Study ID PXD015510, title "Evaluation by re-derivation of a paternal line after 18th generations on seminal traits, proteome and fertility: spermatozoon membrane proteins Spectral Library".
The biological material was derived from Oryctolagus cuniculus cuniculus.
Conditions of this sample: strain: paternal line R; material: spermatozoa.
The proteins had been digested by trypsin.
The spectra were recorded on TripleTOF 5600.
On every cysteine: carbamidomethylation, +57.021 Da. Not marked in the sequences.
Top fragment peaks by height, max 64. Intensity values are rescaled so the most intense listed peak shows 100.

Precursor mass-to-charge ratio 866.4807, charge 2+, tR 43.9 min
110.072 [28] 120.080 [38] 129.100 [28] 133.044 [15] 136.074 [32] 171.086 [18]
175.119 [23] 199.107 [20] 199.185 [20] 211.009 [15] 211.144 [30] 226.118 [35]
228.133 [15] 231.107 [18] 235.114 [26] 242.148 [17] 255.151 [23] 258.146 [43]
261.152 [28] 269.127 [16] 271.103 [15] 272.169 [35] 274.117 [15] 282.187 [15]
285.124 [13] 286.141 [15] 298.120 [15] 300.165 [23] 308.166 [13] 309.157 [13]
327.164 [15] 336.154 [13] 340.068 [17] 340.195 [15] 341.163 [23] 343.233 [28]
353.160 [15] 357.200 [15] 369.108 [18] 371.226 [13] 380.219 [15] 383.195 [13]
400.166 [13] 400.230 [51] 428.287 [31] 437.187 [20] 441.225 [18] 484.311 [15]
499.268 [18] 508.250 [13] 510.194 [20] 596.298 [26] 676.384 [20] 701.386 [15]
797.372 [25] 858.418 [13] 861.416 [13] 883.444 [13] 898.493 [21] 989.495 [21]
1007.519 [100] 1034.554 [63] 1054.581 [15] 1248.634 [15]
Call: IISGIQLPLSNSFTNK (0.90)
Modified residues: none; Molecular formula: C78H130N20O24; Calculated monoisotopic mass: 1730.9567 Da; Precursor mass error: -5.7 ppm; Matched intensity: 25%; Bond coverage: 6 of 15; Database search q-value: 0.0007; Protein: Phosphoinositide phospholipase C (PLCZ1, G1TU75); Protein positions: 518-533; Residues the ladder does not order: I1-G4, Q6-L7, P8-L9, S10-N11, S12-T14, N15-K16
Fragment assignments:
110.072 [28] [n/a] 120.080 [38] [Imm-F] 129.100 [28] [y1-H2O] 133.044 [15] [n/a] 136.074 [32] [n/a] 171.086 [18] [n/a]
175.119 [23] [n/a] 199.107 [20] [n/a] 199.185 [20] [n/a] 211.009 [15] [n/a] 211.144 [30] [n/a] 226.118 [35] [n/a]
228.133 [15] [n/a] 231.107 [18] [n/a] 235.114 [26] [n/a] 242.148 [17] [n/a] 255.151 [23] [n/a] 258.146 [43] [n/a]
261.152 [28] [y2] 269.127 [16] [n/a] 271.103 [15] [n/a] 272.169 [35] [n/a] 274.117 [15] [n/a] 282.187 [15] [n/a]
285.124 [13] [n/a] 286.141 [15] [n/a] 298.120 [15] [n/a] 300.165 [23] [n/a] 308.166 [13] [n/a] 309.157 [13] [n/a]
327.164 [15] [n/a] 336.154 [13] [int. SFT] 340.068 [17] [n/a] 340.195 [15] [n/a] 341.163 [23] [n/a] 343.233 [28] [a4]
353.160 [15] [n/a] 357.200 [15] [n/a] 369.108 [18] [n/a] 371.226 [13] [b4] 380.219 [15] [n/a] 383.195 [13] [n/a]
400.166 [13] [n/a] 400.230 [51] [n/a] 428.287 [31] [n/a] 437.187 [20] [n/a] 441.225 [18] [n/a] 484.311 [15] [b5]
499.268 [18] [n/a] 508.250 [13] [n/a] 510.194 [20] [n/a] 596.298 [26] [y5] 676.384 [20] [n/a] 701.386 [15] [n/a]
797.372 [25] [y7] 858.418 [13] [n/a] 861.416 [13] [n/a] 883.444 [13] [n/a] 898.493 [21] [n/a] 989.495 [21] [y9-H2O]
1007.519 [100] [y9] 1034.554 [63] [n/a] 1054.581 [15] [n/a] 1248.634 [15] [y11]